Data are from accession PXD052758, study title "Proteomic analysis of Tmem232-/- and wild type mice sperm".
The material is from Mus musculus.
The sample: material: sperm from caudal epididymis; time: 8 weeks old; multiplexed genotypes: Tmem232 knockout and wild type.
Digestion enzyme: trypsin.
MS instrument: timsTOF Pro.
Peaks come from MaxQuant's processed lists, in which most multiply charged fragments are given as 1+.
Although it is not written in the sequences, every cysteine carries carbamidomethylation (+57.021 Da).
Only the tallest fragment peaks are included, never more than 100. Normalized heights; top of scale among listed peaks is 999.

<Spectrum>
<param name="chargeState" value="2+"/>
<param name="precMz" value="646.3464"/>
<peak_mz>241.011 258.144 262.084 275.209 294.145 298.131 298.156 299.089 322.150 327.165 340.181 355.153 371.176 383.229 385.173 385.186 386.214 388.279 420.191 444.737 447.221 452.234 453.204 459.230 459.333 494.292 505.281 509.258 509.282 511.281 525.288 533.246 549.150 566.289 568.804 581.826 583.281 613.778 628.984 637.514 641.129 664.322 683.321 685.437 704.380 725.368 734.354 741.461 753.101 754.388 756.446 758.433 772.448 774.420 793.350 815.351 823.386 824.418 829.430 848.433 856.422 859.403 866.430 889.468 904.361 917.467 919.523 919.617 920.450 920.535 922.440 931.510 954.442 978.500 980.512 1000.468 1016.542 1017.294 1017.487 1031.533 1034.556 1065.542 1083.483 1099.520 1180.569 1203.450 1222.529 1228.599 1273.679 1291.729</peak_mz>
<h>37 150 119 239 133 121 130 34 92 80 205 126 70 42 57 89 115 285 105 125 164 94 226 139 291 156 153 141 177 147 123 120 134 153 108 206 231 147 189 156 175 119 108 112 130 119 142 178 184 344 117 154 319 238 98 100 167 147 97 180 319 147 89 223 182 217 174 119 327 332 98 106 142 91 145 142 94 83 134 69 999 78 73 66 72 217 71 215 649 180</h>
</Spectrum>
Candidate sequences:
* EKDFSPEALKK, firm, 99%
Modifications: none | Theoretical neutral mass: 1290.6820 Da | Explained intensity: 22% | Protein's organism: Mus musculus | Order not fixed by the main ion series: P6-E7, A8-L9
Marked peaks:
y9	1034.556
y7	772.448
y4	459.333
y2	275.209
y10++	581.826
y8	919.523
b2	258.144
b9-NH3	1000.468
y9-NH3++	509.258
b9	1017.487
y6	685.437
b7-H2O	815.351
y9-H2O	1016.542
int. SPEA	385.173